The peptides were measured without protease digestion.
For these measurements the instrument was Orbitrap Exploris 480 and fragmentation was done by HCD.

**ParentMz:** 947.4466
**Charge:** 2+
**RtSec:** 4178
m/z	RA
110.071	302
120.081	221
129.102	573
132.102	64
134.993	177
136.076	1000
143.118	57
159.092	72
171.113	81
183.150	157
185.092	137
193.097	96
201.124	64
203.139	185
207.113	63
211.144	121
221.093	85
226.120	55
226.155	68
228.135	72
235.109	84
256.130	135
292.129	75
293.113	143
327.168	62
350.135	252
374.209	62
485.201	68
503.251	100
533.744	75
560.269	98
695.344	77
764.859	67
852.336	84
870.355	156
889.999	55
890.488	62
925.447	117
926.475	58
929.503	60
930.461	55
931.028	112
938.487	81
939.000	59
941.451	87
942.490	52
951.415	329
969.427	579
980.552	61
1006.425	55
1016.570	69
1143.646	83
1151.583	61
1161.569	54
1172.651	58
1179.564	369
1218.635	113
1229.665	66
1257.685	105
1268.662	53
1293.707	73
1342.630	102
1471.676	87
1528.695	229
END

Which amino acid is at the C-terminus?
Leucine or isoleucine [L/I].

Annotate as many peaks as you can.
132.10 -> y1 +L | 203.14 -> y2 +A | 870.36 -> b9 | 969.43 -> b10 +V | 533.74 -> b11(2+) +P | 1179.56 -> b12 +I | 1342.63 -> b13 +Y | 1471.68 -> b14 +E | 1528.70 -> b15 +G | 951.42 -> b10-18 | 183.15 -> int(PI-28) | 193.10 -> int(GY-28) | 201.12 -> int(VT) | 207.11 -> int(YA-28) | 211.14 -> int(PI) | 221.09 -> int(GY) | 235.11 -> int(YA) | 292.13 -> int(GYA) | 293.11 -> int(YE) | 350.14 -> int(YEG) | 374.21 -> int(PIY) | 503.25 -> int(PIYE) | 560.27 -> int(PIYEG) | 110.07 -> immonium H | 136.08 -> immonium Y

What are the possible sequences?
- DSGDGVTHTVPIYEGYAL (99%)

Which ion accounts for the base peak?
m/z 136.076 represents immonium Y, namely the immonium ion of tyrosine.

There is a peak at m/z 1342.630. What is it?
The annotation at m/z 1342.630 is b13, which stands for the first 13 residues (DSGDGVTHTVPIY), charge 1+.